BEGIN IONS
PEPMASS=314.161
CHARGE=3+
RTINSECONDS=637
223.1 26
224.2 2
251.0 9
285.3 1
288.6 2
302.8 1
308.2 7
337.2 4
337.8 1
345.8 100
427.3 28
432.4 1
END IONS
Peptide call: SYNC[Carbamidomethyl]LKR
Probability: 99%
Mods: carbamidomethylation on C4
Formula: C39H65N13O12S
Theoretical neutral mass: 939.4596 Da
Share of listed intensity explained: 93%
Bond coverage: 2 of 6
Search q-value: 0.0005
Taxon: Staphylococcus aureus
Neutral mass: 939.461 Da
Residues the ladder does not order: N3-R7
Assigned peaks: 223.1 a2 | 251.0 b2 | 308.2 prec-H2O(3+) | 345.8 y5(2+) | 427.3 y6(2+)

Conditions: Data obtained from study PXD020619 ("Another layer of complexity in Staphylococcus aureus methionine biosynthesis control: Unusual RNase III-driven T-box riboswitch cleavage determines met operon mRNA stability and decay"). The origin of the sample is Staphylococcus aureus subsp. aureus str. Newman. Sample conditions: strain: Newman; material: cells; medium: chemically defined medium without methionine; treatment: methionine addition after methionine deprivation; dose: 10 mM methionine; time: 60 min after methionine addition; method: Orbitrap Elite, label-free. Proteins were subjected to digestion with trypsin. Which fragmentation method? CID. Expect fragment mass errors of up to 0.5 m/z.